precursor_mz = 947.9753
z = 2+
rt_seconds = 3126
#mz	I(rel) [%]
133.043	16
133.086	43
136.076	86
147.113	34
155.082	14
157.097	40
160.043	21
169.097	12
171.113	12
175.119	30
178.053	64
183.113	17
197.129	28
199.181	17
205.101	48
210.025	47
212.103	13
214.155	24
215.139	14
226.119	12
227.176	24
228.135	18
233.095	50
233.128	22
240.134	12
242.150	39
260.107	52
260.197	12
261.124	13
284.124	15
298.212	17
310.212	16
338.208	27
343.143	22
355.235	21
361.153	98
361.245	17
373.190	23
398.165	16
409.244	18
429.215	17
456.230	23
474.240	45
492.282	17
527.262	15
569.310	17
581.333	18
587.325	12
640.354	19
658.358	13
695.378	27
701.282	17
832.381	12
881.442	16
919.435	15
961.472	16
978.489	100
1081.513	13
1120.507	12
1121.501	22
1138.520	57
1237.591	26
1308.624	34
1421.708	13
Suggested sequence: TMQLLAVC[Carbamidomethyl]PGENGYTIK, probability 0.99
PTMs: carbamidomethylation on C8; Elemental formula: C82H135N21O26S2; Monoisotopic mass: 1893.9329 Da; Share of listed intensity explained: 69%; Backbone bonds with an ion: 13 of 16; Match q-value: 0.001; Precursor neutral mass: 1893.936 Da; Order taken from the database: T1-M2, G10-E11, G13-Y14
Peak annotations:
| m/z | ion |
|---|---|
| 133.043 | imm(C(cam)) |
| 136.076 | imm(Y) |
| 147.113 | y1 |
| 155.082 | PG internal |
| 171.113 | AV internal |
| 197.129 | TI-H2O internal |
| 199.181 | LL-CO internal |
| 205.101 | a2 |
| 214.155 | QL-CO internal |
| 215.139 | TI internal |
| 227.176 | LL internal |
| 233.095 | b2 |
| 242.150 | QL internal |
| 260.107 | MQ internal |
| 260.197 | y2 |
| 284.124 | PGE internal |
| 298.212 | LLA internal |
| 343.143 | b3-H2O |
| 355.235 | QLL internal |
| 361.153 | b3 |
| 361.245 | y3 |
| 373.190 | MQL internal |
| 398.165 | PGEN internal |
| 456.230 | b4-H2O |
| 474.240 | b4 |
| 569.310 | b5-H2O |
| 581.333 | y5 |
| 587.325 | b5 |
| 640.354 | b6-H2O |
| 658.358 | b6 |
| 695.378 | y6 |
| 881.442 | y8 |
| 961.472 | y9-NH3 |
| 978.489 | y9 |
| 1120.507 | y10-H2O |
| 1121.501 | y10-NH3 |
| 1138.520 | y10 |
| 1237.591 | y11 |
| 1308.624 | y12 |
| 1421.708 | y13 |

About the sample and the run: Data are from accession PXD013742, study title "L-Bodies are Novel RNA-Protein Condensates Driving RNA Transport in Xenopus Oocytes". The sample under study is from Xenopus laevis. The sample: material: oocyte lysate, cross-linked, size-exclusion void-volume fractions; time: stage II oocyte. Digestion was done with trypsin. MS instrument: Q Exactive.